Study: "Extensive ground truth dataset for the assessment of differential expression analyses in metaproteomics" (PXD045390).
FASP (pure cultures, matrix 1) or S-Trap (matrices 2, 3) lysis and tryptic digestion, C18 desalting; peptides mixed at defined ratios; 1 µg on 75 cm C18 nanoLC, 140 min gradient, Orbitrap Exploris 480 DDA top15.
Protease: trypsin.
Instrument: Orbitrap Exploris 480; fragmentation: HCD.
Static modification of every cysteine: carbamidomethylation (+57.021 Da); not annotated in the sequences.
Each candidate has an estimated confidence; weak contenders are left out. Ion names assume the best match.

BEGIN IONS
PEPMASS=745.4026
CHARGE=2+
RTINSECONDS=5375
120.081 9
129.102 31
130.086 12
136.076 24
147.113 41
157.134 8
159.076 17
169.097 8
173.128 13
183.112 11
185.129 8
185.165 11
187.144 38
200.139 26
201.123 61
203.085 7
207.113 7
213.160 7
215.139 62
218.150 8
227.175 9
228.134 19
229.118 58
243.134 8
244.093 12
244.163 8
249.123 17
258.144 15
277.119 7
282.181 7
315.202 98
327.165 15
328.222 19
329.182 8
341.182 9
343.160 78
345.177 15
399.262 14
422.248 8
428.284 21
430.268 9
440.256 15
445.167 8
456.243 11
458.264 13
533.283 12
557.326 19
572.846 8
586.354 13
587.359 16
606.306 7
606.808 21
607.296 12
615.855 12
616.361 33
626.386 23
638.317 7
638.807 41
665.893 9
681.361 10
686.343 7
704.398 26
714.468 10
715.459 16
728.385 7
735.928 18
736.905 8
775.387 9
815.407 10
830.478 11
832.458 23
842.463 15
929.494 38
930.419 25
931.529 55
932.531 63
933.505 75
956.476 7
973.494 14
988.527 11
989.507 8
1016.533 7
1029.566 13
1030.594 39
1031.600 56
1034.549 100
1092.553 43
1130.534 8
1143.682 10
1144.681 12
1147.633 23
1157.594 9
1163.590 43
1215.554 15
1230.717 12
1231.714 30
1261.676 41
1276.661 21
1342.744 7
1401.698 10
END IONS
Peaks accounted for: 147.113: y1+ +K; 218.150: y2+ +A; 315.202: y3+ +P; 428.284: y4+ +L; 557.326: y5+ +E; 704.398: y6+ +F; 832.458: y7+ +Q; 933.505: y8+ +T; 1034.549: y9+ +T; 1147.633: y10+ +L; 1261.676: y11+ +N; 229.118: b2+ +VE; 343.160: b3+ +N; 456.243: b4+ +L; 129.102: y1-H2O+; 130.086: y1-NH3+; 200.139: y2-H2O+; 1016.533: y9-H2O+; 201.123: a2+; 282.181: int LPA; 329.182: int NLT; 120.081: F immonium
Candidates, best first: {"VENLTTQFELPAK": "confident"}
Mods: none | Intensity explained: 37% | Observed mass: 1488.791 Da | Stretches of unproven order: V1-E2